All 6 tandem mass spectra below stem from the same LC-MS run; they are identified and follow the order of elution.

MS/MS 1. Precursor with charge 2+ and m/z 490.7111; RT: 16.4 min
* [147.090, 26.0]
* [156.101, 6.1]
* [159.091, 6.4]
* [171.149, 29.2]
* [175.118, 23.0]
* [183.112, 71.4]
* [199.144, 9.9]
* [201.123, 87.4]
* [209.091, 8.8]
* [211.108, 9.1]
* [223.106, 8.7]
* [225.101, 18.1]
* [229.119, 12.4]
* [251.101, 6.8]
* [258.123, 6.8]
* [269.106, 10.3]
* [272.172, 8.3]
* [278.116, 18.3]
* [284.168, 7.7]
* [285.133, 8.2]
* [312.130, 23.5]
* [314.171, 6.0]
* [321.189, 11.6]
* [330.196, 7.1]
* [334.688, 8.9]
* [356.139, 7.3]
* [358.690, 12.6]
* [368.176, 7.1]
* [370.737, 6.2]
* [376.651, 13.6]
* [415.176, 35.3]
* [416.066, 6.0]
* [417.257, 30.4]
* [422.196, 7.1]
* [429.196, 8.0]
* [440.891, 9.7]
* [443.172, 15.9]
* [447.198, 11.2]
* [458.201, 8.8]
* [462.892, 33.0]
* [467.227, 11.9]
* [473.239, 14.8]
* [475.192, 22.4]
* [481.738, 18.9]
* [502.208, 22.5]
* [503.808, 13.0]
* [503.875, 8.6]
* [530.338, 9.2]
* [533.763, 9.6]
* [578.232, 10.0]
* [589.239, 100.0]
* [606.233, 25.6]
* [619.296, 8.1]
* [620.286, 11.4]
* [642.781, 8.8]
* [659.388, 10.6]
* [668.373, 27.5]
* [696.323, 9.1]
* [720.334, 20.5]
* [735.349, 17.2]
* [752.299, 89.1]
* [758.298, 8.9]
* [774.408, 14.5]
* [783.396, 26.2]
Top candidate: EVYSSHMQ - 0.99
Molecular formula: C41H61N11O15S
Calculated mass: 979.4069 Da
Bond coverage: 5 of 7
Precursor neutral mass: 979.408 Da
Termini: one end was not made by the enzyme
Peak assignments: 201.123 a2, 211.108 b2-H2O, 229.119 b2, 278.116 y2, 312.130 int SSH, 356.139 int SHM, 376.651 y6 2+, 415.176 y3, 443.172 int SSHM, 475.192 int YSSH, 502.208 y4, 589.239 y5, 752.299 y6

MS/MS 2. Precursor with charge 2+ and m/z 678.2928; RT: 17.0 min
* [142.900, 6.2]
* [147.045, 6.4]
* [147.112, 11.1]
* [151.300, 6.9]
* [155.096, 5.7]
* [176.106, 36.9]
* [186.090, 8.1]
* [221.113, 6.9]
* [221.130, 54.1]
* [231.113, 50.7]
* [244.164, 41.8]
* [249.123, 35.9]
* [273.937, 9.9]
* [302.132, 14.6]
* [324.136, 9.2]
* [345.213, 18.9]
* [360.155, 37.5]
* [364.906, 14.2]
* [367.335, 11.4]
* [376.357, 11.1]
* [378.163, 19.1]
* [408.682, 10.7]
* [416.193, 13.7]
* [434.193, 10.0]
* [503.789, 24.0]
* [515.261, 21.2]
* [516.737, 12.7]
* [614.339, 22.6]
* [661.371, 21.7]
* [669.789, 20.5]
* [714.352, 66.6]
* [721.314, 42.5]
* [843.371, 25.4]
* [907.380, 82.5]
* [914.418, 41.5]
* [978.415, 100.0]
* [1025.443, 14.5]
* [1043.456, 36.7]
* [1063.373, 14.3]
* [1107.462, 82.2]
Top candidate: FTEAGENM(ox)DTPK - 0.99
Molecular formula: C56H86N14O23S
Calculated mass: 1354.5711 Da
Bond coverage: 7 of 11
Precursor neutral mass: 1354.571 Da
Termini: one end was not made by the enzyme
Peak assignments: 147.112 y1, 221.130 a2, 231.113 b2-H2O, 244.164 y2, 249.123 b2, 302.132 int TEA, 345.213 y3, 360.155 b3-H2O, 378.163 b3, 669.789 precursor-NH3 2+, 721.314 y6, 907.380 y8, 914.418 y9-CH4SO, 978.415 y9, 1043.456 y10-CH4SO, 1107.462 y10

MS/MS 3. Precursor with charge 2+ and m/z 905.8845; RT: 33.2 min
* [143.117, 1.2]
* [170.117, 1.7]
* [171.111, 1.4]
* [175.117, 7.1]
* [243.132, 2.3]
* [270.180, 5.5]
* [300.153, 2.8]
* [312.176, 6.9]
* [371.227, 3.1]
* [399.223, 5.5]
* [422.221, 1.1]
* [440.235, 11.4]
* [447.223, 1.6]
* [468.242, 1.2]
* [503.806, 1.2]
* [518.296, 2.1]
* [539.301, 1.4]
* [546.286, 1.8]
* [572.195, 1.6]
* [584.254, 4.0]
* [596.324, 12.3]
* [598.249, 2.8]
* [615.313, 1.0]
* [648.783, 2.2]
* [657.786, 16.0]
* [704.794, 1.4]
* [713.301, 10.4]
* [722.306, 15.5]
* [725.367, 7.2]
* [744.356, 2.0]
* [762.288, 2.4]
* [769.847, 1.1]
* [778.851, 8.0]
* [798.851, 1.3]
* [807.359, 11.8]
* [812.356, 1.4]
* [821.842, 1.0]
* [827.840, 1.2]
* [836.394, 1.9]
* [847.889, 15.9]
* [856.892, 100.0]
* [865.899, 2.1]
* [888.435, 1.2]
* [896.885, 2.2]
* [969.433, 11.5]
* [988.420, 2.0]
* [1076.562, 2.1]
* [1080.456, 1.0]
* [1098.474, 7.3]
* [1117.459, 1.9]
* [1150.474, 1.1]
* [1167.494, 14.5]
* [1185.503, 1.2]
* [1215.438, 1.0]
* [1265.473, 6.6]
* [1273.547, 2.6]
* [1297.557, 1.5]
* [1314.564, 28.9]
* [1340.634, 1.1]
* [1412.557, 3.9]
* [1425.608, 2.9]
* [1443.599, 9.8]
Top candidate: VGIEFS(ph)EDEEGVQHR - 0.99
Molecular formula: C73H112N21O31P
Calculated mass: 1809.7571 Da
Bond coverage: 12 of 14
Precursor neutral mass: 1809.754 Da
Peak assignments: 143.117 int GI-CO, 171.111 int GI, 175.117 y1, 243.132 int IE, 270.180 b3, 300.153 int GIE, 312.176 y2, 371.227 a4, 399.223 b4, 422.221 y3-H2O, 440.235 y3, 447.223 int GIEF, 518.296 a5, 539.301 y4, 546.286 b5, 584.254 y10-H3PO4 2+, 596.324 y5, 615.313 b6-H3PO4, 657.786 y11-H3PO4 2+, 722.306 y12-H3PO4 2+, 725.367 y6, 744.356 b7-H3PO4, 762.288 y12-H2O 2+, 778.851 y13-H3PO4 2+, 807.359 y14-H3PO4 2+, 827.840 y13 2+, 836.394 y7-H2O, 856.892 precursor-H3PO4 2+, 896.885 precursor-H2O 2+, 969.433 y8, 988.420 b9-H3PO4, 1080.456 y9-H2O, 1098.474 y9, 1117.459 b10-H3PO4, 1167.494 y10-H3PO4, 1215.438 b10, 1265.473 y10, 1273.547 b12-H3PO4, 1314.564 y11-H3PO4, 1443.599 y12-H3PO4

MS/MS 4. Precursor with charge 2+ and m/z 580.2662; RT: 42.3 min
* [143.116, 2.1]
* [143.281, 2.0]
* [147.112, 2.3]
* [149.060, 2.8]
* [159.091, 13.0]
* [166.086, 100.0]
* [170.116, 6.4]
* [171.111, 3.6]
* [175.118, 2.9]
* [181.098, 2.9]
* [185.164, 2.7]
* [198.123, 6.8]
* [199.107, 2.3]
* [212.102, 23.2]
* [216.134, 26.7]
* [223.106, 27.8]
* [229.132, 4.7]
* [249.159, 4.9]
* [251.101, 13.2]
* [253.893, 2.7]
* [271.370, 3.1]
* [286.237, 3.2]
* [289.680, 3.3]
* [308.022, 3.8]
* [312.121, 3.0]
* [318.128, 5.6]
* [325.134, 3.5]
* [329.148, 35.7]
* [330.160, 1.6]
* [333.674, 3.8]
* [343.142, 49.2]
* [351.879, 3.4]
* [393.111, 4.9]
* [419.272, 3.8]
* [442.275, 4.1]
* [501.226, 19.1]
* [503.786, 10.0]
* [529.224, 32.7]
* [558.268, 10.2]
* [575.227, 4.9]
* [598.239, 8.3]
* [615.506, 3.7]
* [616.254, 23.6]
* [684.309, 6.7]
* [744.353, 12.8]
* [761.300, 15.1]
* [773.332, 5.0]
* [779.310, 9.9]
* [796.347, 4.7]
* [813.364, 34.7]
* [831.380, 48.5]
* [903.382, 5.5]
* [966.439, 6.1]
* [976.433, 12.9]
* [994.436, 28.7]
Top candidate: SKPNMWSYF - 0.99
Molecular formula: C55H74N12O14S
Calculated mass: 1158.5168 Da
Bond coverage: 5 of 8
Precursor neutral mass: 1158.518 Da
Termini: one end was not made by the enzyme
Peak assignments: 159.091 imm(W), 166.086 y1, 198.123 b2-H2O, 199.107 b2-NH3, 212.102 int PN, 216.134 b2, 223.106 int SY-CO, 251.101 int SY, 318.128 int MW, 329.148 y2, 343.142 int PNM, 529.224 int PNMW, 558.268 b5, 616.254 int PNMWS, 744.353 b6, 779.310 int PNMWSY, 813.364 b7-H2O, 831.380 b7, 976.433 b8-H2O, 994.436 b8

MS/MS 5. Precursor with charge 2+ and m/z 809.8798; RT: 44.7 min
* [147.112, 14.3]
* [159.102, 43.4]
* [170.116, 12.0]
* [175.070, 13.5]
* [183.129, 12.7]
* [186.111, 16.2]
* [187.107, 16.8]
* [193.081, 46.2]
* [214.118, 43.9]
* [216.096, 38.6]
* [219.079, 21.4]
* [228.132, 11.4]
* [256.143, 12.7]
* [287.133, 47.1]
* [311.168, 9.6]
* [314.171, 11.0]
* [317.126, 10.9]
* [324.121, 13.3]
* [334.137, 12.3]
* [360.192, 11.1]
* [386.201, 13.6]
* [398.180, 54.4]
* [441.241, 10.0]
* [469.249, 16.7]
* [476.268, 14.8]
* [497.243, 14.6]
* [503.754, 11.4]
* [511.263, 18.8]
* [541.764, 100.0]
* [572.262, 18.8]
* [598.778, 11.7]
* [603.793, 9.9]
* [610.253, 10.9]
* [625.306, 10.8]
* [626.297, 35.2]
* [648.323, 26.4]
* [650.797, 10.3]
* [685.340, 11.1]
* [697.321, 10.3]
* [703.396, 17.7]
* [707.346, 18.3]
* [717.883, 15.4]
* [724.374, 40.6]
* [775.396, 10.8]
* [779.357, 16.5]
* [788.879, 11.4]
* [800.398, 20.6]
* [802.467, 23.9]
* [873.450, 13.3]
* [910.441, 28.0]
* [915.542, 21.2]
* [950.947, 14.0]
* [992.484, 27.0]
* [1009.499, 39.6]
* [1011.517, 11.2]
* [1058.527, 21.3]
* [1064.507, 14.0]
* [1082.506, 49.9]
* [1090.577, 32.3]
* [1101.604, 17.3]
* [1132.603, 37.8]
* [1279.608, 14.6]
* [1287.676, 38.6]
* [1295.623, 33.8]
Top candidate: VNPWNIDAVTNAMSS - 0.99
Molecular formula: C69H107N19O24S
Calculated mass: 1617.7457 Da
Bond coverage: 8 of 14
Precursor neutral mass: 1617.745 Da
Termini: one end was not made by the enzyme
Peak assignments: 175.070 y2-H2O, 193.081 y2, 214.118 b2, 287.133 int TNA, 311.168 b3, 317.126 int NAM, 324.121 y3, 386.201 int AVTN, 398.180 int NPW, 497.243 b4, 511.263 int PWNI, 610.253 y6, 707.346 b6-NH3, 724.374 b6, 910.441 b8, 992.484 b9-NH3, 1009.499 b9, 1295.623 b12

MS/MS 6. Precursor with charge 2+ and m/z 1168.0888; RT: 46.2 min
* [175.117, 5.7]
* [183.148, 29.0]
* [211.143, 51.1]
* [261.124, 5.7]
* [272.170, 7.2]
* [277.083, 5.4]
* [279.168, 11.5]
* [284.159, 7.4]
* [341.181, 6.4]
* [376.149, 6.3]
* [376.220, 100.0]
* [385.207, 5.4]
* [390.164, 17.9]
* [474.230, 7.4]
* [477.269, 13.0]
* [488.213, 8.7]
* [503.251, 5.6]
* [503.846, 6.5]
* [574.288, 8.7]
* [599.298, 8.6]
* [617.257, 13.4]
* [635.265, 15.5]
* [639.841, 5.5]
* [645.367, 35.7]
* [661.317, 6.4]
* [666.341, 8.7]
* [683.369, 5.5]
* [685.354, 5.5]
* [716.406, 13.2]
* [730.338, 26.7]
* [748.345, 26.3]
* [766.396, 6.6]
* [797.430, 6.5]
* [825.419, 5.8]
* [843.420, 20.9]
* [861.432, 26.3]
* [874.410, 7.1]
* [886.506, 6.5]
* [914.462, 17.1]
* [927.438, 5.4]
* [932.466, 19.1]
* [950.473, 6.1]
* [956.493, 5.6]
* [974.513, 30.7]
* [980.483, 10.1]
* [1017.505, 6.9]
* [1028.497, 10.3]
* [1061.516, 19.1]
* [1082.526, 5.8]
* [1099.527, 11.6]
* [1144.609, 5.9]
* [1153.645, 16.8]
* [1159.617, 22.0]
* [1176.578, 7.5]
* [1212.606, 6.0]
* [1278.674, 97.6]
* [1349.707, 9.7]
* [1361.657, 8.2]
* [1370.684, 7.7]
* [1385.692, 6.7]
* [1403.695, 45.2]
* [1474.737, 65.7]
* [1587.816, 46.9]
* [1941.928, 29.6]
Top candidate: SGTIM(ox)ELLAEDGKPVSVDTPLF - 0.90
Molecular formula: C103H167N23O36S
Calculated mass: 2334.1665 Da
Bond coverage: 10 of 21
Precursor neutral mass: 2334.163 Da
Termini: one end was not made by the enzyme
Peak assignments: 183.148 int PL-CO, 211.143 int PL, 261.124 int IM(ox), 277.083 int M(ox)E, 279.168 y2, 284.159 int PVS, 341.181 b4-H2O, 376.220 y3, 390.164 int IM(ox)E, 477.269 y4, 488.213 b5-H2O, 503.251 int IM(ox)EL, 574.288 y5-H2O, 599.298 int PVSVDT, 617.257 b6-H2O, 635.265 b6, 730.338 b7-H2O, 748.345 b7, 797.430 b8-CH4SO, 843.420 b8-H2O, 861.432 b8, 914.462 b9-H2O, 932.466 b9, 956.493 y9-H2O, 974.513 y9, 980.483 b19 2+, 1061.516 b10, 1159.617 y11, 1361.657 b13, 1385.692 y13-H2O, 1403.695 y13, 1474.737 y14, 1587.816 y15, 1941.928 b19-H2O

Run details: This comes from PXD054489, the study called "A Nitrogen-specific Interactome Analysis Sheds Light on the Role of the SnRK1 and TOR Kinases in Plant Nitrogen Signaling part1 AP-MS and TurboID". The material is from Arabidopsis thaliana. The study maps nitrogen-dependent interactomes of the SnRK1 and TOR kinase complexes in Arabidopsis PSB-D cell suspension cultures. Bait fusions were analysed by GSrhino affinity purification or TurboID proximity labeling, in triplicate, under 48 h nitrogen starvation or after 1 mM KNO3 repletion (15 min or 1 h), with wild-type or GFP-TurboID negative controls. Experimental condition: strain: PSB-D cell culture; material: cell suspension culture cells. The protease used was trypsin. Acquisition was done on Q Exactive.